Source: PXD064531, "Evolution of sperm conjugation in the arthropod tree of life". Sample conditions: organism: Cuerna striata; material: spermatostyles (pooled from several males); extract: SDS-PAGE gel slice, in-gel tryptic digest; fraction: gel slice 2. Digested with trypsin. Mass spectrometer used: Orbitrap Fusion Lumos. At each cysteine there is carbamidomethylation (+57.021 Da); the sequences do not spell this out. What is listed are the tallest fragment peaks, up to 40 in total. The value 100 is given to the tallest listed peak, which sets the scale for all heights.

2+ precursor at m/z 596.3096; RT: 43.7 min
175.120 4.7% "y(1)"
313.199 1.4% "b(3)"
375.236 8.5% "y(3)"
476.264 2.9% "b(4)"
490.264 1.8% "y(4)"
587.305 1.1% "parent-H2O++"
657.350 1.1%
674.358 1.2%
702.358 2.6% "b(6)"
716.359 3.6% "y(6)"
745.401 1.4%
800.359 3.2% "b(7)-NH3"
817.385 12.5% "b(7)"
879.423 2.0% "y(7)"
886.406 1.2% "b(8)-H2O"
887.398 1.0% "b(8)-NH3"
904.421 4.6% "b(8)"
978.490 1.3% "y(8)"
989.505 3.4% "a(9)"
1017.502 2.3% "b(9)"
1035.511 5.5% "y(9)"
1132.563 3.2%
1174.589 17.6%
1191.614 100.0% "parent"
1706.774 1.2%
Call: RGVYPEDSLR
Confidence in the match: very strong, 99%
Alternative assignments: none found
Chemical formula: C51H82N16O17 | Calculated monoisotopic mass: 1190.6044 Da | Error: +0.2 ppm | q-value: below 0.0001 | Precursor neutral mass: 1190.605 Da | Stretches of unproven order: P5-E6